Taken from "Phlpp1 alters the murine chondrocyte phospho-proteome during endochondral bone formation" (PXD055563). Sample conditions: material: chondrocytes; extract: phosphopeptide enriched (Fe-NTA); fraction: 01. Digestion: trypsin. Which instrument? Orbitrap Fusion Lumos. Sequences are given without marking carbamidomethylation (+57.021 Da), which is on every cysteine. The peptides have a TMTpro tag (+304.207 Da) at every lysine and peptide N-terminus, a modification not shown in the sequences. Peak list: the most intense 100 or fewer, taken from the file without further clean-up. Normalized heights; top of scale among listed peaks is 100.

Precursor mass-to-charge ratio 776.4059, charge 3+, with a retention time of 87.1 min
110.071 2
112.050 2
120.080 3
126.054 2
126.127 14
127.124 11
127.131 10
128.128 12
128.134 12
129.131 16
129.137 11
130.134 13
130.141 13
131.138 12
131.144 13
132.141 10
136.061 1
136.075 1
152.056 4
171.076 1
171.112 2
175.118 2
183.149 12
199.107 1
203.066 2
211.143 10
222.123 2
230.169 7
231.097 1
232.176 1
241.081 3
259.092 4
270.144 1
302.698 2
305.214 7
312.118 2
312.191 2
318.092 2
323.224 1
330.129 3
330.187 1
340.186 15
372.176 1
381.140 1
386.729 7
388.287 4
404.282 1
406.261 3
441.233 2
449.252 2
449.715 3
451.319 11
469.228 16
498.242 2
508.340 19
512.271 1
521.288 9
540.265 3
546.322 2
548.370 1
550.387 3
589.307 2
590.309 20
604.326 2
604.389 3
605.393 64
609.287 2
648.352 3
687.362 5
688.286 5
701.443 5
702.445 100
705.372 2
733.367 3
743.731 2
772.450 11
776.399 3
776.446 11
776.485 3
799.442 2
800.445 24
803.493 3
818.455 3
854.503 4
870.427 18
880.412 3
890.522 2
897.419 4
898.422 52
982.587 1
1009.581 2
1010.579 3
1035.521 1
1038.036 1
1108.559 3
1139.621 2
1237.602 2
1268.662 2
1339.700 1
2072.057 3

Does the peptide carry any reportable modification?
Yes. Modification(s): phosphorylation on S3.

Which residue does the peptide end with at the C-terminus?
K, lysine.

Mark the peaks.
451.319: y1
508.340: y2
605.393: y3
702.445: y4
803.493: y5
890.522: y6
406.261: b1
521.288: b2
688.286: b3
898.422: b5
1108.559: b7
1237.602: b8
590.309: b3-H3PO4
687.362: b4-H3PO4
800.445: b5-H3PO4
880.412: b5-H2O
1010.579: b7-H3PO4
1139.621: b8-H3PO4
1268.662: b9-H3PO4
1339.700: b10-H3PO4
870.427: a5
776.399: prec 3+
171.112: int TP-CO
183.149: int PL-CO
199.107: int TP
211.143: int PL
231.097: int EE-CO
241.081: int EE-H2O
259.092: int EE
312.118: int EEA-H2O
330.129: int EEA
340.186: int PLE
372.176: int LEE
469.228: int PLEE
540.265: int PLEEA
305.214: whole tag
126.127: reporter
127.124: reporter
127.131: reporter
128.128: reporter
128.134: reporter
129.131: reporter
129.137: reporter
130.134: reporter
130.141: reporter
131.138: reporter
131.144: reporter
132.141: reporter

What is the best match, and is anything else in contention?
TDS(ph)PLPLEEASTPPGK - 99%

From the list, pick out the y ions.
y1, y2, y3, y4, y5 and y6.

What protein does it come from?
Transmembrane protein 115 (Tmem115, Q9WUH1), residues 318 to 333.

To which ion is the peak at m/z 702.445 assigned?
The signal at m/z 702.445 corresponds to y4, namely the last 4 residues (PPGK), charge 1+.

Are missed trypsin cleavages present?
No missed sites.